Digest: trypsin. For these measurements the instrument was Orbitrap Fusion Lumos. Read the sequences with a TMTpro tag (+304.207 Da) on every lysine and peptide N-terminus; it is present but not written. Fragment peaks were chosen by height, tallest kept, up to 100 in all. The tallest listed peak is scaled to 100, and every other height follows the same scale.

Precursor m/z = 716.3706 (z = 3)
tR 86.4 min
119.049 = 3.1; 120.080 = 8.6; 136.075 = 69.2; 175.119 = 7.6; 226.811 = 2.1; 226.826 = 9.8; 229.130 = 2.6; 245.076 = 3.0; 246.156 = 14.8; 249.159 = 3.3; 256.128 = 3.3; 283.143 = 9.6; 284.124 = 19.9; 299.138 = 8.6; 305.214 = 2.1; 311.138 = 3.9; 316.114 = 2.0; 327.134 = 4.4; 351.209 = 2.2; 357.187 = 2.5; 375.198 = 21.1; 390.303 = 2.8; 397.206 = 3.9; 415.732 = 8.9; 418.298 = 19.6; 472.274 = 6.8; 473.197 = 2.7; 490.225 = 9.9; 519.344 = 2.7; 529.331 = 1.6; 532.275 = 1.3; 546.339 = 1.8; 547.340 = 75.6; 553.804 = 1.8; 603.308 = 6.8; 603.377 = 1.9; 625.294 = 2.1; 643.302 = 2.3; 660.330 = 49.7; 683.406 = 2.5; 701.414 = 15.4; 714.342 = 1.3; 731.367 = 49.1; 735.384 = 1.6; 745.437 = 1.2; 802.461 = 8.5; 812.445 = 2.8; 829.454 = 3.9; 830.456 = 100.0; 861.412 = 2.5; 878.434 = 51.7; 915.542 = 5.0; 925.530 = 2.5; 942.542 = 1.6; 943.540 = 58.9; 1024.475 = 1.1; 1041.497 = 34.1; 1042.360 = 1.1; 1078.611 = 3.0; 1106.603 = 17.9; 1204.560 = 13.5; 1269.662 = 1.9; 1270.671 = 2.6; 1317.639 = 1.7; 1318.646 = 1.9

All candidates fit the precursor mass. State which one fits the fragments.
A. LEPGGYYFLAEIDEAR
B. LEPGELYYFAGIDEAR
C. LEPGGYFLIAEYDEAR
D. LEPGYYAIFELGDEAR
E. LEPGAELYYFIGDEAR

Choice B (LEPGELYYFAGIDEAR).

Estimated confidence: very high, 99%
Fragment ions: 175.12 = y1, 246.16 = y2, 375.20 = y3, 490.23 = y4, 603.31 = y5, 660.33 = y6, 731.37 = y7, 878.43 = y8, 1041.50 = y9, 1204.56 = y10, 1317.64 = y11, 418.30 = b1, 547.34 = b2, 701.41 = b4, 830.46 = b5, 943.54 = b6, 1106.60 = b7, 1269.66 = b8, 229.13 = y2-NH3, 357.19 = y3-H2O, 473.20 = y4-NH3, 643.30 = y6-NH3, 714.34 = y7-NH3, 861.41 = y8-NH3, 1024.48 = y9-NH3, 529.33 = b2-H2O, 683.41 = b4-H2O, 812.45 = b5-H2O, 925.53 = b6-H2O, 390.30 = a1, 519.34 = a2, 802.46 = a5, 915.54 = a6, 1078.61 = a7, 245.08 = internal-DE, 283.14 = internal-YF-CO, 284.12 = internal-EPG, 299.14 = internal-YY-CO, 311.14 = internal-YF, 316.11 = internal-DEA, 327.13 = internal-YY, 397.21 = internal-PGEL, 120.08 = imm. F, 136.08 = imm. Y, 305.21 = cleaved tag, 1270.67 = b8 13C, 1318.65 = y11 13C